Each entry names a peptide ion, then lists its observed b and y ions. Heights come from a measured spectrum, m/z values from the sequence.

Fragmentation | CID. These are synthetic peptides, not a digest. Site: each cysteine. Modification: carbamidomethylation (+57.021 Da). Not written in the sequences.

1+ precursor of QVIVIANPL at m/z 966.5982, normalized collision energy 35
341.2183	2	b3
343.1976	2	y3
440.2867	11	b4
527.3188	9	y5
553.3708	20	b5
624.4079	29	b6
626.3872	9	y6
738.4509	100	b7
739.4713	11	y7
835.5036	11	b8
838.5397	1	y8

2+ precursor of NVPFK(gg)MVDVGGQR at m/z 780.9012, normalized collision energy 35
417.2205	4	y4
516.2889	6	y5
552.2849	1	y9(2+)
631.3158	4	y6
674.3455	100	y11(2+)
723.8798	3	y12(2+)
730.3842	2	y7
861.4247	4	y8
930.4866	1	b7
1045.5135	2	b8
1103.5626	1	y9
1144.5819	1	b9
1347.6838	4	y11

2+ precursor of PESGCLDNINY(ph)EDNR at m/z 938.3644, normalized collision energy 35
289.1619	24	y2
314.1347	7	b3
371.1561	3	b4
404.1888	6	y3
531.1868	5	b5
533.2314	13	y4
559.2191	4	y8(2+)
644.2708	8	b6
673.2747	6	y10(2+)
753.2900	2	y11(2+)
759.2978	48	b7
776.2610	23	y5
781.8007	10	y12(2+)
825.3167	38	y13(2+)
873.3407	33	b8
889.8380	57	y14(2+)
890.3040	100	y6
986.4247	24	b9
1003.3881	24	y7
1100.4677	24	b10
1117.4310	73	y8
1232.4579	57	y9
1343.4973	15	b11
1345.5420	22	y10
1472.5399	10	b12
1505.5726	2	y11
1562.5941	8	y12
1587.5669	21	b13
1649.6261	9	y13
1701.6099	3	b14

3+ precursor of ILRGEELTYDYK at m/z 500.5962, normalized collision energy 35
227.1754	5	b2
285.1739	3	b5(2+)
294.6368	6	y4(2+)
310.1761	100	y2
345.1607	31	y5(2+)
349.6952	21	b6(2+)
383.2765	8	b3
401.7027	15	y6(2+)
406.2372	42	b7(2+)
425.2031	18	y3
456.7611	53	b8(2+)
530.7453	4	y8(2+)
538.2928	4	b9(2+)
569.3406	10	b5
588.2664	79	y4
595.8062	46	b10(2+)
637.3066	54	y10(2+)
677.3379	3	b11(2+)
689.3141	100	y5
693.8486	26	y11(2+)
698.3832	69	b6
802.3981	12	y6
811.4672	26	b7
912.5149	5	b8

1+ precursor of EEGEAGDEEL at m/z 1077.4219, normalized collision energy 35
390.1871	1	y3
516.1936	2	b5
562.2355	7	y5
573.2151	1	b6
633.2726	30	y6
688.2421	28	b7
762.3152	5	y7
817.2846	24	b8
819.3367	31	y8
946.3272	100	b9
948.3793	3	y9

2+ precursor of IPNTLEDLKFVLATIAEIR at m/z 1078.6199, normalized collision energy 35
417.2456	12	y3
426.2347	4	b4
488.2827	11	y4
493.3057	4	y9(2+)
512.7873	4	b9(2+)
539.3188	7	b5
566.8398	3	y10(2+)
586.3215	3	b10(2+)
601.3668	12	y5
630.8873	5	y11(2+)
668.3614	6	b6
687.4294	6	y12(2+)
702.4145	23	y6
744.9429	4	y13(2+)
773.4516	37	y7
778.4401	5	b14(2+)
783.3883	30	b7
809.4642	5	y14(2+)
834.9822	10	b15(2+)
866.0062	5	y15(2+)
870.5007	4	b16(2+)
886.5356	47	y8
896.4724	13	b8
916.5300	14	y16(2+)
935.0220	3	b17(2+)
973.5515	37	y17(2+)
985.6041	49	y9
991.5641	3	b18(2+)
1022.0779	30	y18(2+)
1024.5674	26	b9
1132.6725	100	y10
1171.6357	15	b10
1260.7675	47	y11
1270.7042	21	b11
1373.8514	45	y12
1383.7882	16	b12
1454.8253	11	b13
1488.8784	27	y13
1555.8730	18	b14
1617.9210	24	y14
1668.9570	8	b15
1731.0051	5	y15
1739.9941	1	b16
1832.0527	2	y16
1869.0367	7	b17
1946.0957	2	y17
1982.1208	5	b18

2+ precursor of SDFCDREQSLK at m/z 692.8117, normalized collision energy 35
260.1969	2	y2
347.2289	3	y3
350.1347	2	b3
475.2875	4	y4
510.1653	2	b4
518.2480	3	y8(2+)
563.2169	2	b9(2+)
591.7822	100	y9(2+)
604.3301	2	y5
625.1923	4	b5
649.2957	3	y10(2+)
760.4312	15	y6
781.2933	2	b6
875.4581	3	y7
910.3359	9	b7
1035.4888	3	y8
1038.3945	8	b8
1125.4265	7	b9
1238.5106	16	b10

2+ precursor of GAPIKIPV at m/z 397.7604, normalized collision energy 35
215.1390	6	y2
290.6945	13	b6(2+)
333.7311	100	y6(2+)
339.2027	3	b4
456.3181	2	y4
569.4021	2	y5
580.3817	6	b6
666.4549	6	y6

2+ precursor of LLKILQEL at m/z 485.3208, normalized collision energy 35
227.1754	33	b2
261.1445	12	y2
355.2704	23	b3
372.2367	14	y6(2+)
389.2031	40	y3
419.7735	51	b7(2+)
428.7787	12	y7(2+)
468.3544	25	b4
502.2871	8	y4
581.4385	57	b5
615.3712	35	y5
709.4971	52	b6
743.4662	100	y6
838.5397	44	b7
856.5502	9	y7

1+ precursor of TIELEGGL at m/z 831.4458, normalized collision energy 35
246.1448	1	y3
344.1816	21	b3
375.1874	16	y4
457.2657	30	b4
488.2715	42	y5
586.3083	85	b5
617.3141	70	y6
643.3297	51	b6
700.3512	100	b7
730.3981	1	y7